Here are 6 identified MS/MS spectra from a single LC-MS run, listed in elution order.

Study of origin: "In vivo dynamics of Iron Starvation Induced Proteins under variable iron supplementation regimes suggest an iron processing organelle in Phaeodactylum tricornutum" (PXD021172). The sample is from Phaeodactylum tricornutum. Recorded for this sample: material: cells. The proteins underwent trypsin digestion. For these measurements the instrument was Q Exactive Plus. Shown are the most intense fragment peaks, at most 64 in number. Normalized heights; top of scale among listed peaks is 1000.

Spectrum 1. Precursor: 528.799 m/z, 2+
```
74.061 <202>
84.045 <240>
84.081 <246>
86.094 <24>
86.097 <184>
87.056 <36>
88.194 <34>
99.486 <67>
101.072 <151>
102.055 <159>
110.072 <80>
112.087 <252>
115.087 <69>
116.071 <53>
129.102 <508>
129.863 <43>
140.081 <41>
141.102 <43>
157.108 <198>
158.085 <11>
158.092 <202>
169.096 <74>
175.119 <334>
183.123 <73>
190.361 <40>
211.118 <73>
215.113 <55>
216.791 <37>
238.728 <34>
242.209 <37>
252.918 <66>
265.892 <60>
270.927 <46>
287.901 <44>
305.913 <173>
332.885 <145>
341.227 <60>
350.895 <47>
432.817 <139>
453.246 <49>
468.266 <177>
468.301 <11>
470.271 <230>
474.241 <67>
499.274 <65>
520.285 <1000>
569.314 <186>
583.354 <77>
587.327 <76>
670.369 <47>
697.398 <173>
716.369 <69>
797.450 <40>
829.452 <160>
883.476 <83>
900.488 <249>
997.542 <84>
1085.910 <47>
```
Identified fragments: 84.05 is imm E-H2O, 86.10 is imm L/I, 87.06 is imm N, 101.07 is imm Q, 102.06 is imm E, 112.09 is imm R-NH3, 157.11 is y(1)-H2O, 158.09 is y(1)-NH3, 175.12 is y(1), 211.12 is b(2)-NH3, 215.11 is y(2)-NH3, 341.23 is b(3), 453.25 is b(4)-NH3, 470.27 is b(4), 474.24 is y(4), 520.29 is prec-NH3++, 583.35 is b(5), 587.33 is y(5), 697.40 is b(6), 716.37 is y(6), 829.45 is y(7), 900.49 is y(8)
Leading candidate: RAIELNQGR (confidence 99%)
Elemental formula: C43H77N17O14; Observed mass: 1055.583 Da; Residues whose order the peaks leave open: Q7-G8

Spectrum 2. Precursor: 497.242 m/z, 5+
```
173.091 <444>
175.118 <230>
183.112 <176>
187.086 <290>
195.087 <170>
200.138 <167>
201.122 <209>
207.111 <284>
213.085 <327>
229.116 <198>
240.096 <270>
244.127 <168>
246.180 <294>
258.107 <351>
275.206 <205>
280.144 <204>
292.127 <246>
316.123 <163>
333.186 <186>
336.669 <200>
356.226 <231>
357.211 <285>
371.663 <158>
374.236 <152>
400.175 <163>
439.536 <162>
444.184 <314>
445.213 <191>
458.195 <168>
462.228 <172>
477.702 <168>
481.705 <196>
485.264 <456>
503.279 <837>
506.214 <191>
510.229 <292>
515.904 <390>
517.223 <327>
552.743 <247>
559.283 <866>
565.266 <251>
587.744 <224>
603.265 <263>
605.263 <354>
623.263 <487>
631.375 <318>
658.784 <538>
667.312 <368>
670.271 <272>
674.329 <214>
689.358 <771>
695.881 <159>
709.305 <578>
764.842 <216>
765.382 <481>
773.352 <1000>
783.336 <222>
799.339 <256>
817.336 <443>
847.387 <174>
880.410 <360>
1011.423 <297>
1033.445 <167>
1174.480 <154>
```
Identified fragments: 244.13 is TAA internal, 246.18 is y(2), 292.13 is AYG internal, 336.67 is y(5)-NH3++, 356.23 is y(3)-H2O, 357.21 is y(3)-NH3, 374.24 is y(3), 444.18 is WEQ internal, 445.21 is b(12)+++, 458.20 is GRED internal, 485.26 is y(4)-H2O, 503.28 is y(4), 515.90 is b(14)+++, 667.31 is b(12)++, 689.36 is y(5), 764.84 is b(14)-NH3++, 773.35 is b(14)++
Leading candidate: KTAAYGHFGREDPDFTWEQVK (confidence 90%)
Elemental formula: C113H160N30O34; Taxon: Phaeodactylum tricornutum; Observed mass: 2481.174 Da; Residues whose order the peaks leave open: K1-D12, P13-D14, F15-T16, V20-K21

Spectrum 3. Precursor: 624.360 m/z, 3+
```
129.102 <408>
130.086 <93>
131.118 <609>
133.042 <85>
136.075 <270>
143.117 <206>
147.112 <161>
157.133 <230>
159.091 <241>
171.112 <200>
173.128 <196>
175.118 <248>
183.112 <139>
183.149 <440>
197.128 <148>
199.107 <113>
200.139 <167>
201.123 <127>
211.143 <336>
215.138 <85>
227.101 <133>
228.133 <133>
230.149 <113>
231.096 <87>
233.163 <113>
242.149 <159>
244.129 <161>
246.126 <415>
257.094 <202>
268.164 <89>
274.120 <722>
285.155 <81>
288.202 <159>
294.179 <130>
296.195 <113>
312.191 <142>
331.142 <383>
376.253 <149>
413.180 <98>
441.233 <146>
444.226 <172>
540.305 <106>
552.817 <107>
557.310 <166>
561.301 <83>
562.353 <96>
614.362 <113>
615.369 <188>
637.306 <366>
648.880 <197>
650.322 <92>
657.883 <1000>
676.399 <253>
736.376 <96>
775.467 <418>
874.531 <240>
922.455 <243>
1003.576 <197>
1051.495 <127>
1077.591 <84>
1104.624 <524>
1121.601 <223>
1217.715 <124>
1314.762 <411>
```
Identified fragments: 129.10 is y(1)-H2O, 130.09 is y(1)-NH3, 133.04 is imm C(cam), 147.11 is y(1), 246.13 is a(2), 268.16 is GIP internal, 274.12 is b(2), 294.18 is PLT-H2O internal, 312.19 is PLT internal, 331.14 is C(cam)LG internal, 376.25 is y(3), 441.23 is PLTE internal, 444.23 is b(4), 540.31 is PLTEV internal, 552.82 is y(10)++, 557.31 is b(5), 562.35 is y(5), 648.88 is y(12)-H2O++, 657.88 is y(12)++, 676.40 is y(6), 775.47 is y(7), 874.53 is y(8), 1003.58 is y(9), 1104.62 is y(10), 1217.72 is y(11), 1314.76 is y(12)
Leading candidate: LC(cam)LGIPLTEVVNSVTKK (confidence 99%)
Elemental formula: C83H147N21O25S; Taxon: Phaeodactylum tricornutum; Observed mass: 1870.058 Da; Residues whose order the peaks leave open: L1-C2, L3-G4, S13-V14, T15-K16

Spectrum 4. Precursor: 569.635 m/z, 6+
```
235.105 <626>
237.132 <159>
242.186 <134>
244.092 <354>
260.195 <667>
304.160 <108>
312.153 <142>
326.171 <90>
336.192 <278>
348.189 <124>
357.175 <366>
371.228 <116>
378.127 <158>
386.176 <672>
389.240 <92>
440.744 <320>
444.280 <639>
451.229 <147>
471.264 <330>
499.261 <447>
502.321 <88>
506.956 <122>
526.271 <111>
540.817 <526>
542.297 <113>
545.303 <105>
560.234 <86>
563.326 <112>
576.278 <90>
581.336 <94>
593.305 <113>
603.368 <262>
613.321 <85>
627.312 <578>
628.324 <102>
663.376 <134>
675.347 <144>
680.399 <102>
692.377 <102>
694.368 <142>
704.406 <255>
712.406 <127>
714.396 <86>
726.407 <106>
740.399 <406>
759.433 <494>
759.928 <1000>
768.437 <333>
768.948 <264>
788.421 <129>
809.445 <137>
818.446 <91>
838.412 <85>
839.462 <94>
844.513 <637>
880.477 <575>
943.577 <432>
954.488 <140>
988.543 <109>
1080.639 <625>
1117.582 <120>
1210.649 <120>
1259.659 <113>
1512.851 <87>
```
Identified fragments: 242.19 is y(2)-H2O, 260.20 is y(2), 386.18 is b(3), 440.74 is y(8)++, 444.28 is y(4), 471.26 is a(4), 499.26 is b(4), 563.33 is y(5)-H2O, 581.34 is y(5), 627.31 is b(6), 663.38 is y(6)-NH3, 680.40 is y(6), 712.41 is a(7), 740.40 is b(7), 809.45 is y(7), 839.46 is b(8), 880.48 is y(8), 954.49 is b(9)
Leading candidate: RDNIAGLVDFLKNPTTYDGLESIAEVHPSIK (confidence 90%)
Elemental formula: C152H242N40O49; Taxon: Phaeodactylum tricornutum; Observed mass: 3411.766 Da; Residues whose order the peaks leave open: R1-N3, A5-G6, F10-I23, P28-S29, I30-K31
Probable co-eluting peptide: AVQDIVHVLQTIELK, charge 3, m/z 569.33; its peaks: 389.24 is y(3), 502.32 is y(4), 603.37 is y(5), 943.58 is y(8), 1080.64 is y(9)

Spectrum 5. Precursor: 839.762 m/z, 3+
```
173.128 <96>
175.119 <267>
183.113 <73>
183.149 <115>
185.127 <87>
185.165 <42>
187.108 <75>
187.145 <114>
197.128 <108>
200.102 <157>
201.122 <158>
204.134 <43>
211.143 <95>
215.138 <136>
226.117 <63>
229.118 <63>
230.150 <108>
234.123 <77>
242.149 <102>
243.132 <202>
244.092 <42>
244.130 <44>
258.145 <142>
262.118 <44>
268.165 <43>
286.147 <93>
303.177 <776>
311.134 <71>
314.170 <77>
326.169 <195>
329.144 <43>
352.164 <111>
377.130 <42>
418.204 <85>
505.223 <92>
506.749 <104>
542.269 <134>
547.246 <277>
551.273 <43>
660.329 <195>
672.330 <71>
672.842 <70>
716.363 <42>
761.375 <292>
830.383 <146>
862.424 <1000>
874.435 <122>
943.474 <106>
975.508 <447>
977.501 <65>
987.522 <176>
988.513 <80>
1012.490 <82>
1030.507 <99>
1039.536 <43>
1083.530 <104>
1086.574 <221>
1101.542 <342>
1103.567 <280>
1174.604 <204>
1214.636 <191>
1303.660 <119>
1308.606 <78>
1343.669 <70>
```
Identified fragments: 173.13 is LS-CO internal, 175.12 is y(1), 183.11 is LS-H2O internal, 183.15 is PL-CO internal, 185.13 is AL internal, 187.15 is IT-CO internal, 197.13 is IT-H2O internal, 200.10 is AQ internal, 201.12 is LS internal, 211.14 is PL internal, 215.14 is IT internal, 229.12 is LD internal, 242.15 is QI internal, 243.13 is LE internal, 244.09 is DQ internal, 286.15 is y(2)-NH3, 303.18 is y(2), 311.13 is EAQ-H2O internal, 314.17 is ALE internal, 326.17 is PLD internal, 329.14 is EAQ internal, 377.13 is b(4), 418.20 is y(3), 505.22 is b(5), 506.75 is b(10)-H2O++, 542.27 is b(11)-H2O++, 547.25 is y(4), 551.27 is b(11)++, 660.33 is y(5), 672.33 is b(13)++, 761.38 is y(6), 830.38 is b(8), 862.42 is y(7), 943.47 is b(9), 975.51 is y(8), 977.50 is b(19)-NH3++, 1012.49 is b(10)-H2O, 1030.51 is b(10), 1083.53 is b(11)-H2O, 1101.54 is b(11), 1103.57 is y(9), 1174.60 is y(10), 1343.67 is b(13)
Leading candidate: SSDSKPLDLSALEAQITTLEDQR (confidence 99%)
Elemental formula: C105H177N29O42; Taxon: Phaeodactylum tricornutum; Observed mass: 2516.264 Da; Residues whose order the peaks leave open: S1-S4, P6-D8, L12-E13

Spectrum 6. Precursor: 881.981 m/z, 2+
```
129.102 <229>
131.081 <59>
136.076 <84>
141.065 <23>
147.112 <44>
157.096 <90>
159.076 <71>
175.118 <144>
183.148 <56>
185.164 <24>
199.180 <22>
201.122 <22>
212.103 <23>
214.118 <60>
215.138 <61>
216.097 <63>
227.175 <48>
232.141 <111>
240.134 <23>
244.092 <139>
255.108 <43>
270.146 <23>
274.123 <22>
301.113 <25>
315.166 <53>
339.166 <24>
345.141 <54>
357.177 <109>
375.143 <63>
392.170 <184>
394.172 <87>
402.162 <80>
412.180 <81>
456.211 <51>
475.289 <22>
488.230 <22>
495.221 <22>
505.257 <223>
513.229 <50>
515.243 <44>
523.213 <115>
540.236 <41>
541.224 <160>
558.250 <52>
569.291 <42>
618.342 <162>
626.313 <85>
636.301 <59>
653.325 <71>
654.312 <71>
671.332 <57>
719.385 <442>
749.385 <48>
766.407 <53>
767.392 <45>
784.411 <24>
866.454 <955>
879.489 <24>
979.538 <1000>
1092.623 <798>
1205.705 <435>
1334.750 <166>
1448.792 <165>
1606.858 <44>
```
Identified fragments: 129.10 is a(2), 131.08 is GT-CO internal, 141.07 is GT-H2O internal, 157.10 is b(2), 159.08 is GT internal, 175.12 is y(1), 199.18 is LL-CO internal, 214.12 is b(3), 215.14 is TI internal, 216.10 is TN internal, 227.18 is LL internal, 232.14 is y(2), 244.09 is NE internal, 274.12 is LC(cam) internal, 315.17 is b(4), 339.17 is NEL-H2O internal, 345.14 is TNE internal, 357.18 is NEL internal, 375.14 is y(3)-NH3, 392.17 is y(3), 402.16 is GTNE internal, 412.18 is b(5)-NH3, 475.29 is LLFT internal, 488.23 is y(4)-NH3, 505.26 is y(4), 540.24 is b(6)-H2O, 541.22 is b(6)-NH3, 558.25 is b(6), 618.34 is y(5), 653.33 is b(7)-H2O, 654.31 is b(7)-NH3, 671.33 is b(7), 719.39 is y(6), 766.41 is b(8)-H2O, 767.39 is b(8)-NH3, 784.41 is b(8), 866.45 is y(7), 879.49 is b(9)-H2O, 979.54 is y(8), 1092.62 is y(9), 1205.71 is y(10), 1334.75 is y(11), 1448.79 is y(12), 1606.86 is y(14)
Leading candidate: GVGTNELLLFTILC(cam)GR (confidence 99%)
Elemental formula: C78H131N21O23S; Taxon: Phaeodactylum tricornutum; Observed mass: 1761.947 Da; Residues whose order the peaks leave open: G1-V2